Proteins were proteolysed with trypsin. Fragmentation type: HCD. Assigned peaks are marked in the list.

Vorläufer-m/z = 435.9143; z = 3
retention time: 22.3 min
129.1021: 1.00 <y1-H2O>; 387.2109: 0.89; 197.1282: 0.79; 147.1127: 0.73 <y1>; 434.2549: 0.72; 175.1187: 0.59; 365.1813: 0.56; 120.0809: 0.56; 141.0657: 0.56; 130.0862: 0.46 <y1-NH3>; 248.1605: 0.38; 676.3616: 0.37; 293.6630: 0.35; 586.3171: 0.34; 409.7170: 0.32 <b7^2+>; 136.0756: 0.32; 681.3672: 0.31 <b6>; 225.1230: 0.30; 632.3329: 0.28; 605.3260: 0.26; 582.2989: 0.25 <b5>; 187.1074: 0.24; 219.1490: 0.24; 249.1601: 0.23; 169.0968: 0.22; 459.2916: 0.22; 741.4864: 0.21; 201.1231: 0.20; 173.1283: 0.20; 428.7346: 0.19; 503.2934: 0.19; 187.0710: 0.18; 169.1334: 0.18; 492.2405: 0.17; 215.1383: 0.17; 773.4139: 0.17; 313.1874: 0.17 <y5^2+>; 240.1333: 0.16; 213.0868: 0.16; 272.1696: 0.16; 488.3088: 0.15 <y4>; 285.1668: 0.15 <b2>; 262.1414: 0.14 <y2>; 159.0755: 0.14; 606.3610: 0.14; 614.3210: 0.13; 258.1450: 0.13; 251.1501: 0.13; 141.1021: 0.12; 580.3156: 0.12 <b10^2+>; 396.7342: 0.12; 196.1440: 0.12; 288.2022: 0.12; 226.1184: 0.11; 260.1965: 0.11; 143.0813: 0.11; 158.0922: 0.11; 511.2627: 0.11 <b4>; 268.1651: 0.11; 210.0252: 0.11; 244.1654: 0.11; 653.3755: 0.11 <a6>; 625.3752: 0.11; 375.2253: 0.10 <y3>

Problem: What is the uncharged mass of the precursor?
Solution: In daltons, 1304.721, from (m/z − 1.00728) × 3.

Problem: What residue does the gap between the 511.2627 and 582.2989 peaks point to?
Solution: The step is 71.0362; alanine (A) has residue mass 71.0371 and matches it.

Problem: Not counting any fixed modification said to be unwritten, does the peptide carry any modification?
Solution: Nope.

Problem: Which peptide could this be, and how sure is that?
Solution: RQPEAVHLLDK
How sure: 99%
Alternative assignments: none found

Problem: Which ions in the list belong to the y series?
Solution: y1, y2, y3, y4 and y5.

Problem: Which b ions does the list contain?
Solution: b2, b4, b5, b6, b7 and b10.